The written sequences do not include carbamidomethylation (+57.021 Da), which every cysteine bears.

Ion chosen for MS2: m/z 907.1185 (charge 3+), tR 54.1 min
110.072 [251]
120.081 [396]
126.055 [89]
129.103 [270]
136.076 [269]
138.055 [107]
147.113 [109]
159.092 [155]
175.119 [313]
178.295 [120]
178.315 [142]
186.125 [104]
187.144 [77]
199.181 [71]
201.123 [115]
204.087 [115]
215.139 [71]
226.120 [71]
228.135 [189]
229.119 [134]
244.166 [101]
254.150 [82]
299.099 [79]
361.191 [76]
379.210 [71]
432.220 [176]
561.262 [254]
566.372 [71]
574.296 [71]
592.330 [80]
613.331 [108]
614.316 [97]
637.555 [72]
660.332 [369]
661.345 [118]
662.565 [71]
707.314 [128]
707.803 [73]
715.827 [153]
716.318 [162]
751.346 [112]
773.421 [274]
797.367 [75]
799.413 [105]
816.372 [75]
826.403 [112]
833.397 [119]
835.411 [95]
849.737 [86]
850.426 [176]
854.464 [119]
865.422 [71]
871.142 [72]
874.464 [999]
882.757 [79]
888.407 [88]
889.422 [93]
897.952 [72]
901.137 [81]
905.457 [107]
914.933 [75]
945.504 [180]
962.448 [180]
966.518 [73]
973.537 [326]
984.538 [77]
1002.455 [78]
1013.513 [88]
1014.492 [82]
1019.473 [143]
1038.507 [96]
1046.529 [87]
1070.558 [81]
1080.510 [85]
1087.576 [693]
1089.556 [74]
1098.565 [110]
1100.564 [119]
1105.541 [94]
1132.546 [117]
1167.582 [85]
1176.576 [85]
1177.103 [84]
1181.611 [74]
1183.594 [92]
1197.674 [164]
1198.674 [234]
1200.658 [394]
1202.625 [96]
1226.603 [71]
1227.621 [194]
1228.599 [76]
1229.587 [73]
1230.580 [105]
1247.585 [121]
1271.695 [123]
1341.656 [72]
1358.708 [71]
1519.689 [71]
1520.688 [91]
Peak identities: 874.464 (y8), 1087.576 (y10), 120.081 (immonium F), 1200.658 (y11), 660.332 (y6), 973.537 (y9), 175.119 (y1), 773.421 (y7), 136.076 (immonium Y), 561.262 (y5), 110.072 (immonium H), 228.135 (internal LN), 962.448 (b8), 432.220 (y4), 716.318 (b13-17(2+)), 715.827 (b13-18(2+)), 1019.473 (b9), 229.119 (internal LD), 1271.695 (y12), 1247.585 (b11), 833.397 (b7), 1132.546 (b10), 201.123 (internal VT), 751.346 (b14-18(2+)), 1230.580 (y23-18(2+)), 1520.688 (b14 iso1), 1070.558 (y10-17), 592.330 (y11-17(2+)), 187.144 (internal TL-28), 816.372 (b7-17), 914.933 (b17-17(2+)), 1358.708 (y13), 379.210 (b3), 1519.689 (b14), 215.139 (internal TL)
Peptide: QLHSYGFEGLDNSALNVTLVEAGER (99%)
Chemical formula: C118H183N33O41
Calculated monoisotopic mass: 2718.3249 Da
Precursor error: +3.2 ppm
Bond coverage: 17 of 24

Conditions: Proteins were cut into peptides with trypsin. Note that the data were acquired on Orbitrap Fusion Lumos with HCD fragmentation.